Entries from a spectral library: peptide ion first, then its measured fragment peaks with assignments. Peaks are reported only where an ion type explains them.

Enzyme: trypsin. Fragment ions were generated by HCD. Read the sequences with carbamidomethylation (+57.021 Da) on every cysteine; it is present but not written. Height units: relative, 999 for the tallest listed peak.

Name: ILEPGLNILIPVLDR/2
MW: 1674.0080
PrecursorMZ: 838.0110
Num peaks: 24
155.0818 163 int(PG)
175.1193 250 y1
199.1808 496 a2
227.1756 435 b2
228.1342 75 int(LN)
243.1342 58 int(LE)
268.1657 174 int(PGL)
285.1558 30 int(GLN)
341.2186 82 int(LNI)
356.2183 74 b3
382.2082 258 int(PGLN)
454.3012 43 int(LNIL)
495.2932 237 int(PGLNI)
582.3245 66 y5-NH3
599.3515 999 y5
608.3757 145 int(PGLNIL)
660.4063 94 y12^2+
712.4355 372 y6
825.5198 711 y7
938.6044 231 y8
1052.6461 405 y9
1222.7511 76 y11
1319.8057 440 y12
1448.8419 51 y13
ID confidence: firm